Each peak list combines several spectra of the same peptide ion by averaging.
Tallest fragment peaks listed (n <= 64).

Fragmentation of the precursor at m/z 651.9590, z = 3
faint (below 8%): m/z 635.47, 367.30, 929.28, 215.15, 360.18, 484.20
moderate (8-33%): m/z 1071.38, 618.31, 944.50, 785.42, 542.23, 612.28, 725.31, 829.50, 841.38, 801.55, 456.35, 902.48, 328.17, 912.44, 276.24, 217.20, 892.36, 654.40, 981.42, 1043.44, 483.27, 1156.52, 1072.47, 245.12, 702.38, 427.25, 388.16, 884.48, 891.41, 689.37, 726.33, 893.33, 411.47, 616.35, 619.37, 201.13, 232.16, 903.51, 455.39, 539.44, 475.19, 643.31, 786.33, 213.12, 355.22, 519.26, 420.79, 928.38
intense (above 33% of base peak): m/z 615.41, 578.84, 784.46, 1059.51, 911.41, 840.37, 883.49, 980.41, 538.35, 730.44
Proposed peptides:
- DETHELDAC[+57.0215]VMDGNTL[+6.0201]K	confident
Mods: carbamidomethylation on C9 and a heavy SILAC label on L16; Chemical formula: C72[13C]6H126N22O32S2; Matched intensity: 49%; Cleavages seen: 10 of 16; Source protein: Isoaspartyl peptidase (iaaA, P37595); Residues: 77-93; Protein's organism: Escherichia coli
Explained peaks:
ion	m/z
a2	217.20
b2	245.12
b3-H2O	328.17
y3	367.30
b7++	420.79
b8++	456.35
b4	483.27
y5	538.35
y5 isotope	539.44
b5	612.28
y11++	615.41
y6-H2O	635.47
b6	725.31
b6 isotope	726.33
y7	784.46
y7 isotope	785.42
b7	840.37
b7 isotope	841.38
y8	883.49
y8 isotope	884.48
b8	911.41
b8 isotope	912.44
y9	1043.44
b9	1071.38
b9 isotope	1072.47

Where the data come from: In terms of species, the sample is from Escherichia coli. The data were collected using HCD fragmentation. Fragment tolerance: 0.5 m/z.